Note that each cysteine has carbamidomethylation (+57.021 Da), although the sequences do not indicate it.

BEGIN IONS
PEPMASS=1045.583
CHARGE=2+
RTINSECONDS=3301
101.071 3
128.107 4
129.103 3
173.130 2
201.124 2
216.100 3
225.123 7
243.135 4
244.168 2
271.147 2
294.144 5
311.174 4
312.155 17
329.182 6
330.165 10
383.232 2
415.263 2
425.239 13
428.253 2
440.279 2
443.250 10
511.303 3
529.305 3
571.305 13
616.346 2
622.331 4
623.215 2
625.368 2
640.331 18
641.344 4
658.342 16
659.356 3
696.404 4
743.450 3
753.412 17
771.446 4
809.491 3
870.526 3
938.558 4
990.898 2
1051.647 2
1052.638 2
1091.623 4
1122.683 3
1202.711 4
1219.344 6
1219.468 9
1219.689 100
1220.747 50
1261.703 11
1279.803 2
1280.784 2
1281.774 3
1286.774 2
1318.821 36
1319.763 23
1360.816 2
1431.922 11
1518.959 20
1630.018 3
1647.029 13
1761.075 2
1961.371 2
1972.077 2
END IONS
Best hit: (+43.01)-ISSIQSIVPALEIANAHRK
P(correct): 0.60
Runners-up: TNRAVANSRPAKAAVHLEGK [0.05]
The fragments do not clearly separate these candidates.
Fragment ions (top candidate):
Q immonium: 101.071
a1: 129.103
internal SIQ-H2O: 311.174
internal SIQ: 329.182
internal QSIV: 428.253
y3: 440.279
y4: 511.303
y11: 1219.689

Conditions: organism=Homo sapiens. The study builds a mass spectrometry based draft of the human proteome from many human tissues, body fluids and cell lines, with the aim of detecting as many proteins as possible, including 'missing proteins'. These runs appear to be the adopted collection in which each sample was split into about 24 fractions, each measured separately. The proteins were cleaved with trypsin. Note that fragmentation was by HCD.